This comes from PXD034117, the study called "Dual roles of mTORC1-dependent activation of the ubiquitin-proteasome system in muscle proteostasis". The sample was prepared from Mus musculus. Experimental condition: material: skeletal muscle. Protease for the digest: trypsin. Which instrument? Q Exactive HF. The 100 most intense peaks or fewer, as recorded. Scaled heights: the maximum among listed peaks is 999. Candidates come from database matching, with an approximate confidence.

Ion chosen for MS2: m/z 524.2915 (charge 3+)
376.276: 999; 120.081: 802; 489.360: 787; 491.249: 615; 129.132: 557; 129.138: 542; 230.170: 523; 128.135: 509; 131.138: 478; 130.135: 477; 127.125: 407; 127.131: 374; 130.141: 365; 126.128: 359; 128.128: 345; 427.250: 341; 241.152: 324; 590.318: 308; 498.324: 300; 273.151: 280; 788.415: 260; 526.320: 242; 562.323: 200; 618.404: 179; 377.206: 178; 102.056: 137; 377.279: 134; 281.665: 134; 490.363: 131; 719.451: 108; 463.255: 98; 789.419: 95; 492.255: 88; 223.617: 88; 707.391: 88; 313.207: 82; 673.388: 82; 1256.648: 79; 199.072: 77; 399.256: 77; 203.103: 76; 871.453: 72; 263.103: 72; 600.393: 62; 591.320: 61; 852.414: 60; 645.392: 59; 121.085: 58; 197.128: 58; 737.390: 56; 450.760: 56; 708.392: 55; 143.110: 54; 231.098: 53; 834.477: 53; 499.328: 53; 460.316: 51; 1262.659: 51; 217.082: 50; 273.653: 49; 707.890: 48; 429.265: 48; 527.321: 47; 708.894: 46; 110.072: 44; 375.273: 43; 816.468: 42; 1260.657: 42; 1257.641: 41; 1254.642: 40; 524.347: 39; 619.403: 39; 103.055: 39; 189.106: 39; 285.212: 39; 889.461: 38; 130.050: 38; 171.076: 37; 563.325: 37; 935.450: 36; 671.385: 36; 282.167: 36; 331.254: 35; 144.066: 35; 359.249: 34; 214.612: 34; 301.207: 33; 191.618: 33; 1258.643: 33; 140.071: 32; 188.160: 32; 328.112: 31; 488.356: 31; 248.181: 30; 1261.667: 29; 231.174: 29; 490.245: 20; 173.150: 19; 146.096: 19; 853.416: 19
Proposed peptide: (+229.16)-M(+15.99)NVFDTELK(+229.16)
How sure: 0.99
Precursor error: +3.1 ppm
Share of listed intensity explained: 79%
Bond coverage: 8 of 8
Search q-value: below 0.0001
Organism: Mus musculus
Measured neutral mass: 1569.853 Da
Order not fixed by the main ion series: none
Peaks accounted for:
y1 376.276
immonium F 120.081
y2 489.360
b2 491.249
reporter 129.132
reporter 129.138
whole tag 230.170
reporter 128.135
reporter 131.138
reporter 130.135
reporter 127.125
reporter 127.131
reporter 130.141
reporter 126.128
reporter 128.128
b2-CH4SO 427.250
b3 590.318
b5-CH4SO 788.415
b3-CH4SO 526.320
a3 562.323
y3 618.404
b1 377.206
immonium E 102.056
y1 iso1 377.279
y2 iso1 490.363
y4 719.451
a2 463.255
b5-CH4SO iso1 789.419
b2 iso1 492.255
b4-CH4SO 673.388
int DT-H2O 199.072
int TE-CO 203.103
int FD 263.103
y3-H2O 600.393
b3 iso1 591.320
b5 852.414
immonium F iso1 121.085
b4 737.390
int TE 231.098
y5 834.477
int DT 217.082
b3-CH4SO iso1 527.321
y5-H2O 816.468
y3 iso1 619.403
b6-CH4SO 889.461
a3 iso1 563.325
b6-H2O 935.450
y1-NH3 359.249
whole tag iso1 231.174
b5 iso1 853.416